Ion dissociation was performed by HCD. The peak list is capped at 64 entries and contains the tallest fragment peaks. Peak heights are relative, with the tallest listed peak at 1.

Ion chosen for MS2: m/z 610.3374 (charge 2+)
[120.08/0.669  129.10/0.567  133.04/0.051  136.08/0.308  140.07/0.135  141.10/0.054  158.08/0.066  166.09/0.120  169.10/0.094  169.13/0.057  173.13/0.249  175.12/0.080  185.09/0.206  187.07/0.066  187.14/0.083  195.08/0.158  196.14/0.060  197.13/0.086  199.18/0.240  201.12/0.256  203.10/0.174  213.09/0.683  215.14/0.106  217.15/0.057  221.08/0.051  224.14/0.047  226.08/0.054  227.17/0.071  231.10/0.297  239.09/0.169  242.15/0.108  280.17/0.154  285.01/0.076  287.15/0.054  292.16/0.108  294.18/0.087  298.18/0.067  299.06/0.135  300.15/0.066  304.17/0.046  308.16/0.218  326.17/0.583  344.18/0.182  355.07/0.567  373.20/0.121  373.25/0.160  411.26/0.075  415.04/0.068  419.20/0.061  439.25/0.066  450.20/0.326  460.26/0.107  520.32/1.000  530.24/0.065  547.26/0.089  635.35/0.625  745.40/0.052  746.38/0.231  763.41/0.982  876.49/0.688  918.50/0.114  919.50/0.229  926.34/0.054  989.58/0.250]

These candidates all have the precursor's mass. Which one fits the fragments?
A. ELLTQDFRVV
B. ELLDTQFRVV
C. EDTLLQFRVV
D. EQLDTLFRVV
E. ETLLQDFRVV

Candidate E. Tally of matched b and y ions: 5 for A, 3 for B, 3 for C, 3 for D and 9 for E.

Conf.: 99%
Peak assignments: 520.32 -> y4+, 763.41 -> y6+, 876.49 -> y7+, 213.09 -> b2-H2O+, 120.08 -> imm. F, 635.35 -> y5+, 326.17 -> b3-H2O+, 231.10 -> b2+, 989.58 -> y8+, 199.18 -> internal LL-CO, 746.38 -> y6-NH3+, 344.18 -> b3+, 203.10 -> a2+, 373.25 -> y3+, 373.20 -> y6-H2O++, 242.15 -> internal LQ, 215.14 -> internal TL, 547.26 -> internal QDFR, 197.13 -> internal TL-H2O, 187.14 -> internal TL-CO, 227.17 -> internal LL, 439.25 -> b4-H2O+, 419.20 -> internal DFR, 217.15 -> y2+, 745.40 -> y6-H2O+, 304.17 -> internal FR